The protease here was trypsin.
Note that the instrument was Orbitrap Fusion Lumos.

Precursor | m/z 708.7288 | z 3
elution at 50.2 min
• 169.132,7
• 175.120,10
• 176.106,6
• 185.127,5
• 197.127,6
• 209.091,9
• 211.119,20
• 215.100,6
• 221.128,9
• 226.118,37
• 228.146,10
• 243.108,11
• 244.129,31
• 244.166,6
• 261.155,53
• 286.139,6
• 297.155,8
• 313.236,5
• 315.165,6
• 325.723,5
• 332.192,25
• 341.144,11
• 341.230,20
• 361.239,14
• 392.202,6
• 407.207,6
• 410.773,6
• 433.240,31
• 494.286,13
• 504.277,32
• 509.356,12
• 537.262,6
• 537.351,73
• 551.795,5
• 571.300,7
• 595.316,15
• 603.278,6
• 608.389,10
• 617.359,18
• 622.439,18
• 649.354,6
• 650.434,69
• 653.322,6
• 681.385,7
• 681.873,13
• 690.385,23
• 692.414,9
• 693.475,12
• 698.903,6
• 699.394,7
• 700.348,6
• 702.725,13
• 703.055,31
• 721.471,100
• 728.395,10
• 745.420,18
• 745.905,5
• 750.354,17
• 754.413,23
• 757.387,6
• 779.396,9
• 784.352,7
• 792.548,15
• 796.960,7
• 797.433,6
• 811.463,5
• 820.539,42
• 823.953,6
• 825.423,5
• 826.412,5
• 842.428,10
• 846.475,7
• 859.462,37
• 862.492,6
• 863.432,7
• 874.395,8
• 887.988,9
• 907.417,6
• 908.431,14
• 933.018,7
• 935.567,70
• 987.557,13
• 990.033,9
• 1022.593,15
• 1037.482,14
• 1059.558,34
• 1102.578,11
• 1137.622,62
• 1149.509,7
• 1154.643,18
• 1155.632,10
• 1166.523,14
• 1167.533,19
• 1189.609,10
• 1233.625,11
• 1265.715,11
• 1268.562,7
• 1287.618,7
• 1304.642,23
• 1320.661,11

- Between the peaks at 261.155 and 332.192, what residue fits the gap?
  The observed gap, 71.037, agrees with the residue mass of alanine (A), 71.037.

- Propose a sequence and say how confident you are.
  ARIPVIAVDSDKNQLATANK
Estimated probability: 99%

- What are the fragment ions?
  - 261.155: y2
- 332.192: y3
- 433.240: y4
- 504.277: y5
- 617.359: y6
- 745.420: y7
- 859.462: y8
- 987.557: y9
- 494.286: y9²⁺
- 1102.578: y10
- 551.795: y10²⁺
- 1189.609: y11
- 595.316: y11²⁺
- 1304.642: y12
- 228.146: b2
- 341.230: b3
- 537.351: b5
- 650.434: b6
- 325.723: b6²⁺
- 721.471: b7
- 361.239: b7²⁺
- 820.539: b8
- 410.773: b8²⁺
- 935.567: b9
- 1022.593: b10
- 1137.622: b11
- 1265.715: b12
- 690.385: b13²⁺
- 754.413: b14²⁺
- 846.475: b16²⁺
- 244.129: y2-NH3
- 315.165: y3-NH3
- 728.395: y7-NH3
- 842.428: y8-NH3
- 1287.618: y12-NH3
- 211.119: b2-NH3
- 681.385: b13-H2O²⁺
- 681.873: b13-NH3²⁺
- 745.905: b14-NH3²⁺
- 887.988: b17-H2O²⁺
- 313.236: a3
- 509.356: a5
- 622.439: a6
- 693.475: a7
- 792.548: a8
- 702.725: precursor-H2O³⁺
- 703.055: precursor-NH3³⁺
- 169.132: int. PV-CO
- 185.127: int. IA
- 197.127: int. PV
- 215.100: int. VD
- 243.108: int. NQ
- 286.139: int. AVD